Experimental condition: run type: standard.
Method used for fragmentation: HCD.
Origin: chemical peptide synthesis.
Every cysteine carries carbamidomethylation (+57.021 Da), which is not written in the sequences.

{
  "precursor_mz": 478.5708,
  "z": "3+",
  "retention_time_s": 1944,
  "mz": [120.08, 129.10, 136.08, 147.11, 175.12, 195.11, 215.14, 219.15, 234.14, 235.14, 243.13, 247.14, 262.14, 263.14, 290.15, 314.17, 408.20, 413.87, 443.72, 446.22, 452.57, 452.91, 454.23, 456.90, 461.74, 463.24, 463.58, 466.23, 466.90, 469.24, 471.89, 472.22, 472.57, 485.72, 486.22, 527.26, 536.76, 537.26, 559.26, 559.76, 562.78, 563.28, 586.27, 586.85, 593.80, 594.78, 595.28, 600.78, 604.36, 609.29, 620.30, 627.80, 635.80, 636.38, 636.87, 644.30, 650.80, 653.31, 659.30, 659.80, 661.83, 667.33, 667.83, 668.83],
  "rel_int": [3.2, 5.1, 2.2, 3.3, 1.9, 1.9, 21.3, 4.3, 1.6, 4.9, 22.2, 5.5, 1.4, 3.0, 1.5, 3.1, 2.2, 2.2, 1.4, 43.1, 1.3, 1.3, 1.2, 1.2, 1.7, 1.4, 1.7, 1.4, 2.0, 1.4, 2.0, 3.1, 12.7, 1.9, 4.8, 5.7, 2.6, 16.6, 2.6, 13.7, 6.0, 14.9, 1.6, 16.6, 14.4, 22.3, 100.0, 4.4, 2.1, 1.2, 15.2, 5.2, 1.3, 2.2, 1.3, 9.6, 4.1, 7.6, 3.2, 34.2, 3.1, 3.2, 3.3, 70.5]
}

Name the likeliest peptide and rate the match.
PPWMAFRGEQSK
Posterior probability: 99%
Alternative assignments: n/a

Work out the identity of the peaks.
668.83 = y11^2; 446.22 = y11^3; 620.30 = y10^2; 472.57 = precursor-H2O^3; 644.30 = b11^2; 527.26 = y9^2; 129.10 = y1-H2O; 600.78 = b10^2; 147.11 = y1; 120.08 = immonium F; 536.76 = b9^2; 413.87 = y10^3; 195.11 = b2; 461.74 = y8^2; 234.14 = y2; 443.72 = b7^2